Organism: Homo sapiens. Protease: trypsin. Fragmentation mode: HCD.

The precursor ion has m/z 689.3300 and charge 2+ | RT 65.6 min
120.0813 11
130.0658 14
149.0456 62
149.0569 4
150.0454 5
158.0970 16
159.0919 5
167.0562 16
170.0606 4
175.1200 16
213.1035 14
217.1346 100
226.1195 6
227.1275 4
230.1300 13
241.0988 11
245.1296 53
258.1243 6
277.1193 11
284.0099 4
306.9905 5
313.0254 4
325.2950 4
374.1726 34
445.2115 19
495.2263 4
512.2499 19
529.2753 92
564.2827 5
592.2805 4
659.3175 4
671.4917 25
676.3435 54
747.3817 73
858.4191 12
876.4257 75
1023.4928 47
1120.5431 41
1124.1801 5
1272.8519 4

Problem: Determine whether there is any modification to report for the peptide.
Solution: The answer is no.

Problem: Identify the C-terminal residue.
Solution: R, that is, arginine.

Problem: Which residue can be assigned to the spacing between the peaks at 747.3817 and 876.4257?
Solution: Gap 129.0440: glutamate (E), residue mass 129.0426.

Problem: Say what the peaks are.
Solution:
y1 +R 175.1200
y4 +PQE 529.2753
y5 +F 676.3435
y6 +A 747.3817
y7 +E 876.4257
y8 +F 1023.4928
y8²⁺ 512.2499
y9 +P 1120.5431
b2 +WA 258.1243
y5-NH3 659.3175
y7-H2O 858.4191
a2 230.1300
internal PF-CO 217.1346
internal PQ 226.1195
internal PF 245.1296
internal FE 277.1193
internal PFE 374.1726
internal APFE 445.2115
internal FEAF 495.2263
internal PFEAF 592.2805
imm F 120.0813
imm W 159.0919

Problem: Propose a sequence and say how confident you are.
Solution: WAPFEAFPQER
Certainty: probable

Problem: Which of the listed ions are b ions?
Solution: b2.

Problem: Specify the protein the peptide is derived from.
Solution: Kelch-like protein 40 (KLHL40, Q2TBA0), residues 537 to 547.